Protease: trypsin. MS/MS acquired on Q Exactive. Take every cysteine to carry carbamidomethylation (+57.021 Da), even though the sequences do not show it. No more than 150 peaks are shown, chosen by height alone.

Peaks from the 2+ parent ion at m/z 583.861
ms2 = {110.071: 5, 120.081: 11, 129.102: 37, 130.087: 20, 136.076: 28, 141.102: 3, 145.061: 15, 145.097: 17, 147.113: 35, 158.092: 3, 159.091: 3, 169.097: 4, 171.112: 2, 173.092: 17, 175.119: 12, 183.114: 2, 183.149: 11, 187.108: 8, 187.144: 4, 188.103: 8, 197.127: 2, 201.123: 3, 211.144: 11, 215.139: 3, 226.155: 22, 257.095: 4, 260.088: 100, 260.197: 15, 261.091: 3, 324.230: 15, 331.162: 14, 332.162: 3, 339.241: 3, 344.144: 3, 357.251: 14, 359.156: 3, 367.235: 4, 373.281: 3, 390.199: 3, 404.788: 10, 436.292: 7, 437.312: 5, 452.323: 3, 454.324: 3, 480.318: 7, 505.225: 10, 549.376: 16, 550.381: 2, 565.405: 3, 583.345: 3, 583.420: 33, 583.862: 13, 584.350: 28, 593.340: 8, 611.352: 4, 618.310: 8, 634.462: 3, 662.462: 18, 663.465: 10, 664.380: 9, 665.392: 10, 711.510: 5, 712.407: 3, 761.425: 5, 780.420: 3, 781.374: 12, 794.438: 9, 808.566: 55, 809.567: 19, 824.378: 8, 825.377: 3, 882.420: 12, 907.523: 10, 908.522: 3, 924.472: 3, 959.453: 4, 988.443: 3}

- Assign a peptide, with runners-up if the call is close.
  SGDVPKPILLK
Probability: 0.99
Close rivals: nothing close

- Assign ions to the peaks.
  147.113: y1, 260.197: y2, 373.281: y3, 711.510: y6, 808.566: y7, 404.788: y7^2, 454.324: y8^2, 145.061: b2, 260.088: b3, 359.156: b4, 794.438: b8, 907.523: b9, 129.102: y1-H2O, 130.087: y1-NH3, 331.162: a4, 583.862: p^2, 324.230: int(PIL), 339.241: int(KPI), 436.292: int(PKPI), 437.312: int(PILL), 452.323: int(KPIL), 549.376: int(PKPIL), 662.462: int(PKPILL), 261.091: b3+i, 332.162: a4+i, 550.381: int(PKPIL)+i, 663.465: int(PKPILL)+i, 809.567: y7+i, 908.522: b9+i
Probable second peptide in the scan: TALTYLDGEGK, 2+, precursor 584.30. Ions: 173.092: b2, 390.199: y4, 505.225: y5, 618.310: y6, 781.374: y7, 882.420: y8